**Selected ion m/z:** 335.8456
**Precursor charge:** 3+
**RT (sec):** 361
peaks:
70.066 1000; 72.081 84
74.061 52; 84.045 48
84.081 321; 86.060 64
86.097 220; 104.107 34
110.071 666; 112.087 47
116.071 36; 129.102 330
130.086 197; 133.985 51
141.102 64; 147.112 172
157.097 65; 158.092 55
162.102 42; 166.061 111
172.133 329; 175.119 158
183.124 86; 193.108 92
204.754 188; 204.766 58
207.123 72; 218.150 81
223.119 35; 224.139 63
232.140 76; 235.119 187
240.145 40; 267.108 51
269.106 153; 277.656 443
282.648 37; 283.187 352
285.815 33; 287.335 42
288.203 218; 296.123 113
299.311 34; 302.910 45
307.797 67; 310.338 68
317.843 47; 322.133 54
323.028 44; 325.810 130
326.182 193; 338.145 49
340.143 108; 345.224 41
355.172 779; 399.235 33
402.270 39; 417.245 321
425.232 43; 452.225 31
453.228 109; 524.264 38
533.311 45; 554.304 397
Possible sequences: {"[Delta:H(2)C(2)]-RGDPHELR": "85%", "something unlisted": "15%"}
Calculated monoisotopic mass: 1004.5152 Da
Precursor error: -0.2 ppm
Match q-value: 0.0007
Protein: Electrogenic aspartate/glutamate antiporter SLC25A12, mitochondrial (Slc25a12, Q8BH59)
Taxon: Mus musculus
Precursor neutral mass: 1004.515 Da
Order not shown by the fragments: none
Peak annotations: 70.066 is Imm-P, 84.045 is Imm-E-18, 86.097 is Imm-L/I, 110.071 is Imm-H, 112.087 is Imm-R-17, 158.092 is y1-17, 175.119 is y1, 183.124 is b1, 207.123 is int. PH-28, 223.119 is b2-17, 235.119 is int. PH, 240.145 is b2, 267.108 is int. HE, 277.656 is y4(2+), 288.203 is y2, 326.182 is y5(2+), 338.145 is b3-17, 355.172 is b3, 399.235 is y3-18, 417.245 is y3, 452.225 is b4, 554.304 is y4

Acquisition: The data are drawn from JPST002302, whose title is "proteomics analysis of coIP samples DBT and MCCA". Sample organism: Mus musculus. Sample conditions: genotype: wild type; treatment: IgG control pull-down. Digested with trypsin. Which instrument and fragmentation? Q Exactive and HCD.